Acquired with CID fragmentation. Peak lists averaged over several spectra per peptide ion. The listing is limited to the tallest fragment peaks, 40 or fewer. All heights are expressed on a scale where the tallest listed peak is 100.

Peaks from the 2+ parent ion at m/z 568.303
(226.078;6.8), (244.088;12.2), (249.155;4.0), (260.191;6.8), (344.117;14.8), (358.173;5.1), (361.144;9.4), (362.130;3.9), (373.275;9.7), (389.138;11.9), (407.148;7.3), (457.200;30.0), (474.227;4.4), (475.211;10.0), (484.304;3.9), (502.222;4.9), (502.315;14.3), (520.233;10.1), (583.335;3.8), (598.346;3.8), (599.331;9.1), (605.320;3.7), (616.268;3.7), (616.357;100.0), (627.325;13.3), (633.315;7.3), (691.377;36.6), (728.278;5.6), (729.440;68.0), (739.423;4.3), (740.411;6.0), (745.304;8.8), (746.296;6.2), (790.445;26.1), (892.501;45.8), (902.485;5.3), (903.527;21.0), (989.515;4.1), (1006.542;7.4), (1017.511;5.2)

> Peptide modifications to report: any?
Negative.

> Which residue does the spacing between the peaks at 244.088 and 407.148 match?
Subtraction gives 163.060, which matches the residue mass of tyrosine (Y) (163.063).

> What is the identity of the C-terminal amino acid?
Lysine, i.e. K.

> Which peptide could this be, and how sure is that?
ENYINELIK
Probability: 99%
Competing matches: none found

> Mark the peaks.
226.078 [b(2)-H2O], 244.088 [b(2)], 260.191 [y(2)], 373.275 [y(3)], 389.138 [b(3)-H2O], 407.148 [b(3)], 484.304 [y(4)-H2O], 502.222 [b(4)-H2O], 502.315 [y(4)], 520.233 [b(4)], 598.346 [y(5)-H2O], 599.331 [y(5)-NH3], 616.268 [b(5)-H2O], 616.357 [y(5)], 729.440 [y(6)], 745.304 [b(6)-H2O], 746.296 [b(6)-H2O isotope], 892.501 [y(7)], 1006.542 [y(8)]

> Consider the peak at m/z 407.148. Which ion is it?
For m/z 407.148, the assignment is b(3): the first 3 residues (ENY), charge 1+.

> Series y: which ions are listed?
y2, y3, y4, y5, y6, y7 and y8.

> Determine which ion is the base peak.
The peak at m/z 616.357 belongs to y(5), i.e. the last 5 residues (NELIK), charge 1+.

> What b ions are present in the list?
b2, b3 and b4.